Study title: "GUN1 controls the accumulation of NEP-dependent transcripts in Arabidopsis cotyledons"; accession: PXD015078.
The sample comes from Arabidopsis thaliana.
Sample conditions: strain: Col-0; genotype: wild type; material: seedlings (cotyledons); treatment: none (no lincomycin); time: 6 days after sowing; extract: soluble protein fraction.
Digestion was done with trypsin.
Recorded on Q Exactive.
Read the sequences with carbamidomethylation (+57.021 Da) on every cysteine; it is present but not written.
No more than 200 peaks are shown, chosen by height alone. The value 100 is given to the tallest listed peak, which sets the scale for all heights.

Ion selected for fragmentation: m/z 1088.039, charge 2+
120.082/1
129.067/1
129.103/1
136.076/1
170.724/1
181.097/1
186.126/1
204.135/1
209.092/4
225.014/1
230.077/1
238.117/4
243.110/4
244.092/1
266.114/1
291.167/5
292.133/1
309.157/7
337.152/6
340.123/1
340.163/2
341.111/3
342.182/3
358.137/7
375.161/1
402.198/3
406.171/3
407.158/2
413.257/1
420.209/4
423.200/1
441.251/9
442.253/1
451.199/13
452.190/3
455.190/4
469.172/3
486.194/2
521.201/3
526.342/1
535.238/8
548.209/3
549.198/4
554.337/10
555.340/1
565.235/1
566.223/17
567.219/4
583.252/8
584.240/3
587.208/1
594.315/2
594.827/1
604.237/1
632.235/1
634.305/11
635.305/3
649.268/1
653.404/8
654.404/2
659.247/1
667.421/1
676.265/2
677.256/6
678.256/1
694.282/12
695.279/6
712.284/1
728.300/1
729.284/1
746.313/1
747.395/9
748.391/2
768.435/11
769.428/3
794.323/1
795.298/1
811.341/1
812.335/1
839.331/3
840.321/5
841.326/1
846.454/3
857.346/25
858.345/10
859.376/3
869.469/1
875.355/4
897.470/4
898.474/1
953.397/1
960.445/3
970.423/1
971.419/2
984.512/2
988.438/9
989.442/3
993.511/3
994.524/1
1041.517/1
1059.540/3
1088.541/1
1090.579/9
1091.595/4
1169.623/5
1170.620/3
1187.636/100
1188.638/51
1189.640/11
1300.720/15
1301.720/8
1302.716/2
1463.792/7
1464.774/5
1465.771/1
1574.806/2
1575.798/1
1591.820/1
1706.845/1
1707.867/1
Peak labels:
mz,ion
204.135,y2
291.167,y3
420.209,y4
535.238,y5
634.305,y6
747.395,y7
846.454,y8
993.511,y9
1090.579,y10
1187.636,y11
594.315,y11^2
1300.720,y12
1463.792,y13
1591.820,y14
1706.845,y15
584.240,b6
712.284,b7
875.355,b8
988.438,b9
129.103,y1-H2O
186.126,y2-H2O
402.198,y4-H2O
1169.623,y11-H2O
1574.806,y14-NH3
209.092,b2-H2O
266.114,b3-H2O
337.152,b4-H2O
451.199,b5-H2O
566.223,b6-H2O
694.282,b7-H2O
857.346,b8-H2O
970.423,b9-H2O
971.419,b9-NH3
960.445,a9
129.067,int. GA
230.077,int. ND
243.110,int. GAN
244.092,int. DQ
340.163,int. PGAN
342.182,int. PPF
358.137,int. NDQ
407.158,int. DQY
441.251,int. PPFV
455.190,int. PGAND
521.201,int. NDQY
554.337,int. PPFVI
583.252,int. PGANDQ
653.404,int. PPFVIV
120.082,imm. F
136.076,imm. Y
442.253,int. PPFV 13C
555.340,int. PPFVI 13C
635.305,y6 13C
654.404,int. PPFVIV 13C
695.279,b7-H2O 13C
858.345,b8-H2O 13C
989.442,b9 13C
1170.620,y11-H2O 13C
1188.638,y11 13C
1189.640,y11 13C2
1301.720,y12 13C
1302.716,y12 13C2
1575.798,y14-NH3 13C
Putative peptide: EPGANDQYLPPFVIVDESGK
Confidence in the match: secure
Modifications: none | Molecular formula: C98H147N23O33 | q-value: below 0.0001 | Protein match: 2,3-bisphosphoglycerate-independent phosphoglycerate mutase 1 (PGM1, O04499) | Organism: Arabidopsis thaliana | Neutral mass: 2174.063 Da | Order taken from the database: E1-N5, G19-K20